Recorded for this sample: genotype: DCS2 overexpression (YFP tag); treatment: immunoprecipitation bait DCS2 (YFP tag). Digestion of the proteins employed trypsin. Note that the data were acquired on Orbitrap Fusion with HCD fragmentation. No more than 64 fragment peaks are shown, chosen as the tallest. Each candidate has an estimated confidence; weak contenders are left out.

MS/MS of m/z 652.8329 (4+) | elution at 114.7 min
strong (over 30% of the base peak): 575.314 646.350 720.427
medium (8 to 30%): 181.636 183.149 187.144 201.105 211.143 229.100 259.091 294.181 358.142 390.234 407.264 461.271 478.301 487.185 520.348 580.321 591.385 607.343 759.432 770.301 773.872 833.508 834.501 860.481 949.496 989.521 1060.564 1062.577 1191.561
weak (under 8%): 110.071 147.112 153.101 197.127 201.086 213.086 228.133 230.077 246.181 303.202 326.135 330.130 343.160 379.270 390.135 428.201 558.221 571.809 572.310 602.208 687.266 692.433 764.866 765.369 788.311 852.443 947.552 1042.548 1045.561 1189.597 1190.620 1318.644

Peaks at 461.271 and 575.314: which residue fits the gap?
Spacing 114.043 -> asparagine (N), residue mass 114.043.

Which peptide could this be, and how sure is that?
IPPVLAELNDPMEEAETIANASGVK
Probability correct: 99%

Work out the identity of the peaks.
147.11 [y1 +K], 246.18 [y2 +V], 303.20 [y3 +G], 390.23 [y4 +S], 461.27 [y5 +A], 575.31 [y6 +N], 646.35 [y7 +A], 759.43 [y8 +I], 860.48 [y9 +T], 989.52 [y10 +E], 1060.56 [y11 +A], 1189.60 [y12 +E], 1318.64 [y13 +E], 773.87 [y15(2+) +PM], 211.14 [b2 +IP], 407.26 [b4 +PV], 520.35 [b5 +L], 591.39 [b6 +A], 720.43 [b7 +E], 833.51 [b8 +L], 947.55 [b9 +N], 1062.58 [b10 +D], 1042.55 [y11-H2O], 764.87 [y15-H2O(2+)], 1045.56 [b10-NH3], 183.15 [a2], 379.27 [a4], 692.43 [a7], 197.13 [int(PV)], 201.09 [int(AE)], 201.11 [int(PM-CO)], 213.09 [int(DP)], 228.13 [int(LN)], 229.10 [int(PM)], 230.08 [int(ND)], 259.09 [int(EE)], 294.18 [int(PPV)], 330.13 [int(EEA)], 343.16 [int(LND)], 358.14 [int(PME)], 390.14 [int(MEE)], 478.30 [int(PPVLA)], 487.19 [int(PMEE)], 558.22 [int(PMEEA)], 607.34 [int(PPVLAE)], 687.27 [int(PMEEAE)], 765.37 [y15-H2O(2+) M+1]

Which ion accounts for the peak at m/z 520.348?
The ion b5 gives the peak at m/z 520.348; it corresponds to the first 5 residues (IPPVL), charge 1+.

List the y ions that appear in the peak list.
y1, y2, y3, y4, y5, y6, y7, y8, y9, y10, y11, y12, y13 and y15.

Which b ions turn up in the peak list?
b2, b4, b5, b6, b7, b8, b9 and b10.